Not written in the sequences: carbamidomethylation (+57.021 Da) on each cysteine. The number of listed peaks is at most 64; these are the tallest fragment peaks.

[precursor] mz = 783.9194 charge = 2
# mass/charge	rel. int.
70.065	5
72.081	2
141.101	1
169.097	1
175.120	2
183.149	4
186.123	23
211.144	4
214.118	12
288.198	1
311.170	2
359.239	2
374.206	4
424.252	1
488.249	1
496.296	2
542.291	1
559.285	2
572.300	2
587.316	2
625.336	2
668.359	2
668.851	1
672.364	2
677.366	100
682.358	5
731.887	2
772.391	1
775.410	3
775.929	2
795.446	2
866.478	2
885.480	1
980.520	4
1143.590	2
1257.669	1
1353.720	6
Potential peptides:
1. NVPLYNAIGEHALR [99%]
Modifications: none | Calculated mass: 1565.8314 Da | Cleavages seen: 12 of 13 | Stretches of unproven order: N1-V2
Matched peaks:
- P immonium, 70.065
- V immonium, 72.081
- y1+, 175.120
- internal PL-CO, 183.149
- a2+, 186.123
- internal PL, 211.144
- b2+, 214.118
- y2+, 288.198
- b3+, 311.170
- y3+, 359.239
- internal PLY, 374.206
- b4+, 424.252
- internal PLYN, 488.249
- y4+, 496.296
- internal PLYNA, 559.285
- y10++, 572.300
- b5+, 587.316
- y5+, 625.336
- y12-H2O++, 668.359
- y12-NH3++, 668.851
- internal PLYNAI, 672.364
- y12++, 677.366
- y6+, 682.358
- b7+, 772.391
- p-NH3++, 775.410
- y7+, 795.446
- y8+, 866.478
- b8+, 885.480
- y9+, 980.520
- y10+, 1143.590
- y12+, 1353.720

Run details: Cleaved with trypsin. The spectra were recorded with CID fragmentation.